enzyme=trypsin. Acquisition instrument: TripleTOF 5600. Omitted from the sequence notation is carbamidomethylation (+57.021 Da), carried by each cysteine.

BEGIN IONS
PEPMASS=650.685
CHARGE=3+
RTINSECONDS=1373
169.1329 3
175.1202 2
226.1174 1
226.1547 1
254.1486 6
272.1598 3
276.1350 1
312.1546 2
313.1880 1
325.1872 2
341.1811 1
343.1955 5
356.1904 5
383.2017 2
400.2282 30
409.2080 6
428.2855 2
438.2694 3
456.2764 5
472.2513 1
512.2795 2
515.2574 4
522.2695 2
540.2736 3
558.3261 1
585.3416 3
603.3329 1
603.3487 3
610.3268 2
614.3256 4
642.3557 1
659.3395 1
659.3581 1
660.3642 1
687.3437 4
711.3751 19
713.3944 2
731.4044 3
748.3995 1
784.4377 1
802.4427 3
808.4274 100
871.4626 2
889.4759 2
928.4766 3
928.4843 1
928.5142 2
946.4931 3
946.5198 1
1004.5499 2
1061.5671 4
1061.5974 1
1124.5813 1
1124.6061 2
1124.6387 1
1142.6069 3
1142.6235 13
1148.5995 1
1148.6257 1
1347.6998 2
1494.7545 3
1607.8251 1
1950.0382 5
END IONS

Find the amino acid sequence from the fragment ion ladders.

The precursor ion (m/z 650.685, charge 3+) has a neutral mass of 1949.033 Da.

y ions in order from the C-terminus, measured from water plus a proton (19.018):
y1 175.1202: +156.1024 = R
y3 400.2282: +225.1080 = a gap that fits P + Q (order open)
y4 515.2574: +115.0292 = D
y5 614.3256: +99.0682 = V
y6 711.3751: +97.0495 = P
y7 808.4274: +97.0523 = P
y9 1004.5499: +196.1225 = a gap that fits P + V (order open)
y10 1061.5671: +57.0172 = G
y11 1148.5995: +87.0324 = S
y ion 1347.6998: +199.1003 = a gap that fits A + Q (order open)
y ion 1494.7545: +147.0547 = F
y ion 1607.8251: +113.0706 = L/I
Delta mass, final y ion to intact peptide (MH+): 342.22 = a gap that this step does not resolve

b-ion ladder, read starting at the N-terminus, from a single proton (1.007):
b ion 272.1598: +271.1525 = a gap that this step does not resolve
b ion 343.1955: +71.0357 = A
b ion 456.2764: +113.0809 = L/I
b ion 603.3487: +147.0723 = F
b ion 660.3642: +57.0155 = G
b ion 731.4044: +71.0402 = A
b ion 802.4427: +71.0383 = A
b ion 889.4759: +87.0332 = S
b ion 946.4931: +57.0172 = G
b ion 1142.6235: +196.1304 = a gap that fits P + V (order open)

So far the sequence reads {271.1525}ALFGAASG{196.1304}PPVD{225.1080}R, with masses in place of the unread parts. Each L may be isoleucine.

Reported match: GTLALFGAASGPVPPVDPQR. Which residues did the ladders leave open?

The gap of 271.1525 is GTL, calculated 271.153.
The gap of 196.1304 is PV, calculated 196.121.
The gap of 225.1080 is PQ, calculated 225.111.
Peptide mass: 1949.037 Da (calculated).

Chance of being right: 0.99
Identified fragments:
* 175.1202 = y1
* 226.1174 = internal-PQ
* 254.1486 = b3-H2O
* 272.1598 = b3
* 276.1350 = internal-FGA
* 312.1546 = internal-PVD
* 325.1872 = b4-H2O
* 341.1811 = internal-SGPV
* 343.1955 = b4
* 356.1904 = y6^2
* 383.2017 = y3-NH3
* 400.2282 = y3
* 409.2080 = internal-PPVD
* 428.2855 = a5
* 438.2694 = b5-H2O
* 456.2764 = b5
* 515.2574 = y4
* 585.3416 = b6-H2O
* 603.3487 = b6
* 610.3268 = y12^2
* 614.3256 = y5
* 642.3557 = b7-H2O
* 660.3642 = b7
* 711.3751 = y6
* 713.3944 = b8-H2O
* 731.4044 = b8
* 784.4377 = b9-H2O
* 802.4427 = b9
* 808.4274 = y7
* 871.4626 = b10-H2O
* 889.4759 = b10
* 928.4843 = b11-H2O
* 946.4931 = b11
* 1004.5499 = y9
* 1061.5671 = y10
* 1124.6061 = b13-H2O
* 1142.6235 = b13
* 1148.5995 = y11
* 1347.6998 = y14
* 1494.7545 = y15
* 1607.8251 = y16
* 1950.0382 = parent